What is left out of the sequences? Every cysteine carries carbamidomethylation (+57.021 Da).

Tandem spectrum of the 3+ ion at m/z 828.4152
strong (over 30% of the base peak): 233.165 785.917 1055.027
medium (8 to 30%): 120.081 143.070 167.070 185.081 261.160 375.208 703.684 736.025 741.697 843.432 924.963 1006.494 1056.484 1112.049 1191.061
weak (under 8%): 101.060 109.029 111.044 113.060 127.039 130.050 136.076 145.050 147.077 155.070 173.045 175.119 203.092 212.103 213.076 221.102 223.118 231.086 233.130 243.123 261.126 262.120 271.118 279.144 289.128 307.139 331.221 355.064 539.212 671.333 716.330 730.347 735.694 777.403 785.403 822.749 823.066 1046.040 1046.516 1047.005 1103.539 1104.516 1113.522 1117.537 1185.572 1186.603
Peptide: LFNPYYDPLQWKSSHFERR (0.99)
Modified residues: none; Matched intensity: 69%; Source protein: Secretogranin-1 (CHGB, P05060); Location: 521-539; Species: Homo sapiens
Marked peaks:
m/z 175.12: y1+
m/z 331.22: y2+
m/z 785.92: y12++
m/z 843.43: y13++
m/z 924.96: y14++
m/z 1006.49: y15++
m/z 1055.03: y16++
m/z 703.68: y16+++
m/z 1112.05: y17++
m/z 741.70: y17+++
m/z 1185.57: y18++
m/z 261.16: b2+
m/z 375.21: b3+
m/z 777.40: y12-NH3++
m/z 1046.52: y16-NH3++
m/z 1103.54: y17-NH3++
m/z 233.17: a2+
m/z 822.75: prec-NH3+++
m/z 212.10: NP internal
m/z 233.13: PY-CO internal
m/z 261.13: PY internal
m/z 262.12: FN internal
m/z 539.21: PYYD internal
m/z 120.08: immonium F
m/z 136.08: immonium Y

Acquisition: The sample analysed here came from Homo sapiens. The sample: genotype: CPE knockout. Protease treatment was omitted before the peptides were measured. Tandem mass spectra were obtained on Orbitrap Exploris 480.